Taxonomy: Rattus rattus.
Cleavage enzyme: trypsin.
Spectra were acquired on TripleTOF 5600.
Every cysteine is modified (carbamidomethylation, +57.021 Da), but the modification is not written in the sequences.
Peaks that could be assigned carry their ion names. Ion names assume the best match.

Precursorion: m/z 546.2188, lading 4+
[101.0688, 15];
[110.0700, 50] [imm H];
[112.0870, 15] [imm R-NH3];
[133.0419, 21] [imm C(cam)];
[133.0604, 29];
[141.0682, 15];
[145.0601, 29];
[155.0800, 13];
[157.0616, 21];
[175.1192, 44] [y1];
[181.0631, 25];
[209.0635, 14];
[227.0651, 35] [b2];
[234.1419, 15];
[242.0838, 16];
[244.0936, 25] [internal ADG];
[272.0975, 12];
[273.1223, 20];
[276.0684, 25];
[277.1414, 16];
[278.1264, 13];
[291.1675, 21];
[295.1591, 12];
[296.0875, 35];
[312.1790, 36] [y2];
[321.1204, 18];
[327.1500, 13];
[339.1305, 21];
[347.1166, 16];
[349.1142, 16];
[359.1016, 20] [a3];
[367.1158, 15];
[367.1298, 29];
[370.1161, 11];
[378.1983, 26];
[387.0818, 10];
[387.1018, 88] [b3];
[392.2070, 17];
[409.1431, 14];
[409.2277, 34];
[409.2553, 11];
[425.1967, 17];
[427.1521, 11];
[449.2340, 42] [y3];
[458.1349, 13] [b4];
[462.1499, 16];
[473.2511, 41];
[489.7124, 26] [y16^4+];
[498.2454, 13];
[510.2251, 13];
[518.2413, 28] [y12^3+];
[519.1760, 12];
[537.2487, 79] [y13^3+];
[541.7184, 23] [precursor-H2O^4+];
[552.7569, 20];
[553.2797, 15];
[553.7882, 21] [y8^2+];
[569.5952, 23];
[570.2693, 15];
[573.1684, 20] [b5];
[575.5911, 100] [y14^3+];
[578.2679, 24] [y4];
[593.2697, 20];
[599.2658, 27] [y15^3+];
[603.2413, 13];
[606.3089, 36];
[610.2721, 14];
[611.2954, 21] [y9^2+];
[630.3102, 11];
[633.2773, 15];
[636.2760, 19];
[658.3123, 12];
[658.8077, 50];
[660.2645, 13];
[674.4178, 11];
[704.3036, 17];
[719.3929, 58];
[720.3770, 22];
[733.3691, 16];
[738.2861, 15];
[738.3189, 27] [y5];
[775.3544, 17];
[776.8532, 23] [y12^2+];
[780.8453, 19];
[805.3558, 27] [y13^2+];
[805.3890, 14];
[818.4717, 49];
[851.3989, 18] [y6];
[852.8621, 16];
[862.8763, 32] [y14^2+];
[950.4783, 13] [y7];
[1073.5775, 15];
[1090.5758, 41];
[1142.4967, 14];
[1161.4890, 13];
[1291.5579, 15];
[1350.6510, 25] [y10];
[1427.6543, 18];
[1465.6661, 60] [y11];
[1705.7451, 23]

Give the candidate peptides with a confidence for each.
(-17.03)-QDCADGSDEDRVLCEHHR, probability 0.99